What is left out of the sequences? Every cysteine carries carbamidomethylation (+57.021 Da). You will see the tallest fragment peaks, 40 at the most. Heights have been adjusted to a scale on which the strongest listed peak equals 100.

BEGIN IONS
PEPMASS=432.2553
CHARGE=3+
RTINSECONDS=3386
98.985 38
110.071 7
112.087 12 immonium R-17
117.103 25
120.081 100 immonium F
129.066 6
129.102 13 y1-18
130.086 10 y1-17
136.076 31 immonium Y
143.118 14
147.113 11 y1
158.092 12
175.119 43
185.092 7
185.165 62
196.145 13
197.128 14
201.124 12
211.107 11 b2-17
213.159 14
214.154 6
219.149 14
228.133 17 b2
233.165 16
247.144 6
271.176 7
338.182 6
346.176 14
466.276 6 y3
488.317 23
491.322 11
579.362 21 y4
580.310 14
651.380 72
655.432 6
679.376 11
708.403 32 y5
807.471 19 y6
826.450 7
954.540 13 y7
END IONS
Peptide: VQIFVELYRK
Conf.: 99%
Monoisotopic mass: 1293.7445 Da
Precursor error: -0.3 ppm
Intensity explained: 38%
Order taken from the database: V1-Q2, Y8-R9

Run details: Organism: Hyphomicrobium sp. MC8b. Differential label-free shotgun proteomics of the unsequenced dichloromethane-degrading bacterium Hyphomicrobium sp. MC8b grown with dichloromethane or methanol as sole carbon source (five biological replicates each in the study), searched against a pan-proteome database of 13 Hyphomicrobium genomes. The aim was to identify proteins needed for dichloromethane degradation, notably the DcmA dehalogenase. Experimental condition: strain: MC8b; material: cells; medium: mineral minimal medium; time: exponential phase; genome: PRJEB40967. Proteolysis was carried out with trypsin. Spectrometer: Q Exactive HF.